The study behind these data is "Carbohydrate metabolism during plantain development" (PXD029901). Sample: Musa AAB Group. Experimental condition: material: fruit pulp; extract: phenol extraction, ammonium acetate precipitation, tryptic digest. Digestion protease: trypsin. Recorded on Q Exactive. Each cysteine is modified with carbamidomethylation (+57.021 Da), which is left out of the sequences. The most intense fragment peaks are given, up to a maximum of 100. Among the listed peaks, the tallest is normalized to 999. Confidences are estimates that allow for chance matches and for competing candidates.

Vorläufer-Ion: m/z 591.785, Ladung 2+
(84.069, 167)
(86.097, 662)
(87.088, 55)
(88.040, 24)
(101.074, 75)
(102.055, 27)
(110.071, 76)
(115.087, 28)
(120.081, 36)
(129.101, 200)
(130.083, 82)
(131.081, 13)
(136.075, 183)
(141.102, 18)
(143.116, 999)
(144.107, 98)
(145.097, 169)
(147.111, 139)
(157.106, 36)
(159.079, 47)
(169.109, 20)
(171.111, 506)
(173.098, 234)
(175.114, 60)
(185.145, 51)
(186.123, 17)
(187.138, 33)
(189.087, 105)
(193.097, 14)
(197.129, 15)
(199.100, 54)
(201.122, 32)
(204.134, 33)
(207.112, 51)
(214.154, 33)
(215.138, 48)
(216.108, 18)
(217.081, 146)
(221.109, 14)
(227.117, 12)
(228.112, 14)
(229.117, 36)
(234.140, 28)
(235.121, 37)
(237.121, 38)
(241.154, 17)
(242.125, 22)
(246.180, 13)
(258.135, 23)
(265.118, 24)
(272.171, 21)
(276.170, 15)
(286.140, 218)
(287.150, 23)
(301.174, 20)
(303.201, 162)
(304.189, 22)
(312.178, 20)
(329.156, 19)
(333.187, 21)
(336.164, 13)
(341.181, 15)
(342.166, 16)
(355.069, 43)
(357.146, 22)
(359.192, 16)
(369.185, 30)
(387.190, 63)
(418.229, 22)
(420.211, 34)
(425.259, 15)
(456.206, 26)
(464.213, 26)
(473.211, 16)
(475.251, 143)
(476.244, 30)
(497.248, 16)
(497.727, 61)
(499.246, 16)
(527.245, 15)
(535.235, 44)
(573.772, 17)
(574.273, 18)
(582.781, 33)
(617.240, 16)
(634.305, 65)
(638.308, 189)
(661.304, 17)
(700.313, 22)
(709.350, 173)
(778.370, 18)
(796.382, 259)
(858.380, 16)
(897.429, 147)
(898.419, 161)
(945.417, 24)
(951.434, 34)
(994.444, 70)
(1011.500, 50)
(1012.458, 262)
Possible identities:
#1 GLDTSAYGDGVK, 99%
Molecular formula: C50H79N13O20; Cleavages seen: 10 of 11; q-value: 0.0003; Measured neutral mass: 1181.555 Da
Labelled peaks:
m/z 86.097: immonium L/I
m/z 88.040: immonium D
m/z 129.101: y1-H2O
m/z 136.075: immonium Y
m/z 143.116: a2
m/z 147.111: y1
m/z 171.111: b2
m/z 189.087: internal TS
m/z 201.122: internal LD-CO
m/z 217.081: internal DT
m/z 229.117: internal LD
m/z 246.180: y2
m/z 286.140: b3
m/z 303.201: y3
m/z 359.192: a4
m/z 387.190: b4
m/z 418.229: y4
m/z 456.206: b5-H2O
m/z 475.251: y5
m/z 497.727: y10-H2O++
m/z 527.245: b6-H2O
m/z 582.781: prec-H2O++
m/z 638.308: y6
m/z 709.350: y7
m/z 778.370: y8-H2O
m/z 796.382: y8
m/z 897.429: y9
m/z 994.444: y10-H2O
m/z 1012.458: y10